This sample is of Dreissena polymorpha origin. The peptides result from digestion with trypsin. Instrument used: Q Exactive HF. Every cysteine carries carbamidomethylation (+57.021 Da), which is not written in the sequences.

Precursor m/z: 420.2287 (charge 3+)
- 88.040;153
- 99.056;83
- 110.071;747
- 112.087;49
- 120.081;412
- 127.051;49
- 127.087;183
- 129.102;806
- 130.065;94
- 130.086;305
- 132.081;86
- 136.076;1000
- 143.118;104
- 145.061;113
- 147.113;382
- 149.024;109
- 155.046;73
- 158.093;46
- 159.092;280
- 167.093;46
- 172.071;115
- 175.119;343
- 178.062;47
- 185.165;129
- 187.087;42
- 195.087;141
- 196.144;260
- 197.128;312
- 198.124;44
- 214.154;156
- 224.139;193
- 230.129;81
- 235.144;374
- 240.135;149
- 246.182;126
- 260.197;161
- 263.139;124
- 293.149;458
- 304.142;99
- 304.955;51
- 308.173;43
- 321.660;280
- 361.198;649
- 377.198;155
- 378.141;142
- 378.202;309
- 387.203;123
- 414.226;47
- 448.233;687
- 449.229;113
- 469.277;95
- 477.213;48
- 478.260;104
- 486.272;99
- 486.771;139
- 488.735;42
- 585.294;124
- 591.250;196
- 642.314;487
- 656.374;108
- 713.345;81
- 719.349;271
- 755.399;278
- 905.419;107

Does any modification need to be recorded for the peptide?
None to report.

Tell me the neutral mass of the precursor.
M = (m/z − 1.00728) × 3 = 1257.664 Da.

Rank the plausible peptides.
{"QLYVLGHAAMR": "99%"}

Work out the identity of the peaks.
110.071: imm. H
112.087: imm. R-NH3
136.076: imm. Y
158.093: y_1-NH3
167.093: int. GH-CO
175.119: y_1
195.087: int. GH
214.154: a_2
224.139: b_2-H2O
235.144: int. YV-CO
263.139: int. YV
293.149: y_5(2+)
308.173: int. LGH
321.660: y_6(2+)
377.198: y_3
378.202: y_7(2+)
387.203: b_3-H2O
414.226: p-H2O(3+)
448.233: y_4
486.272: b_4-H2O
585.294: y_5
642.314: y_6
656.374: b_6-H2O
755.399: y_7

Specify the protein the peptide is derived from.
E1 ubiquitin-activating enzyme (DPMN_121144, A0A9D4JP70), residues 51 to 61.

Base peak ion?
The ion observed at m/z 136.076 is imm. Y. It represents the immonium ion of tyrosine.

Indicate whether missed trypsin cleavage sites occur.
None.

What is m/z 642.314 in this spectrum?
For m/z 642.314, the assignment is y_6: the last 6 residues (GHAAMR), charge 1+.